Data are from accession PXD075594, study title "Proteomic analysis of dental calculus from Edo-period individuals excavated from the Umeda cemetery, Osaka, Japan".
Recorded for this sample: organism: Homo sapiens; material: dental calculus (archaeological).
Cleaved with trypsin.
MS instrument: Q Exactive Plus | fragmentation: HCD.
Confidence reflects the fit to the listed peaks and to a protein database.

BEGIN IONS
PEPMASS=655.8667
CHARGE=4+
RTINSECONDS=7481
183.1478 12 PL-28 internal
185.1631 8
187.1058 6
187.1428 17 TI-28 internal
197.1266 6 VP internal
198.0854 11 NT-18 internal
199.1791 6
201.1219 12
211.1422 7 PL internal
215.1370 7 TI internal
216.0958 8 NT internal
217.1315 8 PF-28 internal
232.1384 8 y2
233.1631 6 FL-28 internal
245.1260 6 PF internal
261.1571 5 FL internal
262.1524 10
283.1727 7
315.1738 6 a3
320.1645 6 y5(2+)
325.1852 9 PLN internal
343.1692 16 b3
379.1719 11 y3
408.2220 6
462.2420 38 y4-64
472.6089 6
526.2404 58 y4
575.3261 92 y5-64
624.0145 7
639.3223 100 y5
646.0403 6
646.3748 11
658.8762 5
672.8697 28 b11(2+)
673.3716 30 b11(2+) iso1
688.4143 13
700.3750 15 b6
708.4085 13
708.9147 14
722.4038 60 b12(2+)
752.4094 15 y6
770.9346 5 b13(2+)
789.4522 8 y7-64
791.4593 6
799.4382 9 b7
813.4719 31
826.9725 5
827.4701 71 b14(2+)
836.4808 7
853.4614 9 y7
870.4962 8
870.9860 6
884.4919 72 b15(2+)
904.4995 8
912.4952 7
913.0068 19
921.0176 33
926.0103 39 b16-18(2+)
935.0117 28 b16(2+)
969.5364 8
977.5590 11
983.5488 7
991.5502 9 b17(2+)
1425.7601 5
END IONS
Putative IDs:
1. AN(deam)RPFLVFIREVPLNTIIFM(ox)GR: 0.95
Molecular formula: C122H194N32O30S
Matched intensity: 74%
Cleavages seen: 13 of 21
Precursor neutral mass: 2619.438 Da
Order not shown by the fragments: A1-R3, P4-L6, F8-E11, G21-R22